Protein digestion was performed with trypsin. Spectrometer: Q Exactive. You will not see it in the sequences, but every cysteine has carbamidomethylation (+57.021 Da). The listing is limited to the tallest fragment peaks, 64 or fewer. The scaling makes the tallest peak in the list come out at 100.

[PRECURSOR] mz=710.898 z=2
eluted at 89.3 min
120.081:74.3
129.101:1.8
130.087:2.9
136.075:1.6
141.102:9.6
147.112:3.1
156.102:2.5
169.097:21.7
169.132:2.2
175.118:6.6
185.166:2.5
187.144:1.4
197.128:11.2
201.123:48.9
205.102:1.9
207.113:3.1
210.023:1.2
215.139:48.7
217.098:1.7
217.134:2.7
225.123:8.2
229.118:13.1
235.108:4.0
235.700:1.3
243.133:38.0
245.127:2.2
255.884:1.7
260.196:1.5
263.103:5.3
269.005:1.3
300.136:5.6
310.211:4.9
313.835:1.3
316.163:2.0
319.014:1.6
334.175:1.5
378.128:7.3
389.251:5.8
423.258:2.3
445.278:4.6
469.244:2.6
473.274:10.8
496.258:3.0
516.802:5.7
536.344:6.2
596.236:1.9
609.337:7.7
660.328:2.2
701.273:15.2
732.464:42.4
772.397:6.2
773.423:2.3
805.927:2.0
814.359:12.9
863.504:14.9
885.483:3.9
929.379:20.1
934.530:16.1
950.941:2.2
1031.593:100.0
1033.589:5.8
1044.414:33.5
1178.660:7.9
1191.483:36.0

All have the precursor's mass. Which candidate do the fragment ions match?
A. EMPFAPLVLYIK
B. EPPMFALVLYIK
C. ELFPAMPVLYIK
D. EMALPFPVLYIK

Pick C, ELFPAMPVLYIK.

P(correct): 0.99
Ion assignments:
120.081	imm. F
129.101	y1-H2O
130.087	y1-NH3
136.075	imm. Y
141.102	int. PA-CO
147.112	y1
169.097	int. PA
169.132	int. PV-CO
197.128	int. PV
215.139	a2
217.134	int. FP-CO
225.123	b2-H2O
243.133	b2
245.127	int. FP
260.196	y2
300.136	int. PAM
310.211	int. PVL
316.163	int. FPA
423.258	y3
469.244	b4-H2O
473.274	int. PVLY
496.258	int. PAMPV
536.344	y4
609.337	int. PAMPVL
732.464	y6
863.504	y7
1031.593	y9
1178.660	y10